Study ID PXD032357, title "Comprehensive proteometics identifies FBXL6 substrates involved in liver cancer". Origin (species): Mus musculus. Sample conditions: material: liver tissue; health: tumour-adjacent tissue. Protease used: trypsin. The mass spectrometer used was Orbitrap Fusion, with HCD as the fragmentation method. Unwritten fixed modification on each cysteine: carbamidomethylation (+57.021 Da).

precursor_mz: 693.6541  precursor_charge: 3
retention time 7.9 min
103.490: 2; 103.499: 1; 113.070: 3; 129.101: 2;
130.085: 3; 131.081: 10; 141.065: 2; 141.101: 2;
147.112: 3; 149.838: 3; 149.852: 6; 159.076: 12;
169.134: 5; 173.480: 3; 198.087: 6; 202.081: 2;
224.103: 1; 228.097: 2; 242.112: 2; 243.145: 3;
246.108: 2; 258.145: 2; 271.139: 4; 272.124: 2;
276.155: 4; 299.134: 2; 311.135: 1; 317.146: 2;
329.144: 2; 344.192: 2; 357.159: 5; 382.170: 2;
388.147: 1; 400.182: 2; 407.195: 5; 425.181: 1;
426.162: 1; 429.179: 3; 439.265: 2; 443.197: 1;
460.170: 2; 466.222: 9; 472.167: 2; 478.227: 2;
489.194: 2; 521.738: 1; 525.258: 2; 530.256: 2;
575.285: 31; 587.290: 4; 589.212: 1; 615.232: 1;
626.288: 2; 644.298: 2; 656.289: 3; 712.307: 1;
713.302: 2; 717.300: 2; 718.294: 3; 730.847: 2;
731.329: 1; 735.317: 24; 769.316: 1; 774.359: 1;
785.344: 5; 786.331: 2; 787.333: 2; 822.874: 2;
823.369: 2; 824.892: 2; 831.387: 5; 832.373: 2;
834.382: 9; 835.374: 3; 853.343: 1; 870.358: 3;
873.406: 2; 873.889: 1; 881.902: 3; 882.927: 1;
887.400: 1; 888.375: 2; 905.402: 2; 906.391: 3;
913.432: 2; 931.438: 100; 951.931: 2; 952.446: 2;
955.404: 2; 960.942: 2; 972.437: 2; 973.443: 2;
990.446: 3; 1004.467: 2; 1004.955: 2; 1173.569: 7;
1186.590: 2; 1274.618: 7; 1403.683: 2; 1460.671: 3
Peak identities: 147.112 y1, 276.155 y2, 407.195 y3, 478.227 y4, 575.285 y5, 735.317 y6, 834.382 y7, 931.438 y8, 466.222 y8++, 1173.569 y9, 587.290 y9++, 1274.618 y10, 1403.683 y11, 1460.671 y12, 730.847 y12++, 831.387 y14++, 881.902 y15++, 960.942 y17++, 1004.467 y18++, 159.076 b2, 317.146 b4, 906.391 b10, 129.101 y1-H2O, 130.085 y1-NH3, 258.145 y2-H2O, 717.300 y6-H2O, 718.294 y6-NH3, 913.432 y8-H2O, 822.874 y14-NH3++, 873.406 y15-NH3++, 951.931 y17-H2O++, 141.065 b2-H2O, 198.087 b3-H2O, 299.134 b4-H2O, 400.182 b5-H2O, 888.375 b10-H2O, 131.081 a2, 202.081 internal SN, 228.097 internal SGT-H2O, 246.108 internal SGT, 344.192 internal TK[GG], 357.159 internal PVC, 388.147 internal SNGE, 429.179 internal PAME, 439.265 internal K[GG]PV, 460.170 internal CPAM, 530.256 internal GETK[GG], 656.289 internal PVCPAM, 823.369 y14-NH3++ iso1
Possible sequences:
  ASGTTSNGETK[GG]PVCPAMEK, firm
Molecular formula: C83H139N25O33S2 | Mass error: -0.2 ppm | Protein match: Sodium- and chloride-dependent GABA transporter 2 (Slc6a13, P31649) | Protein positions: 5-23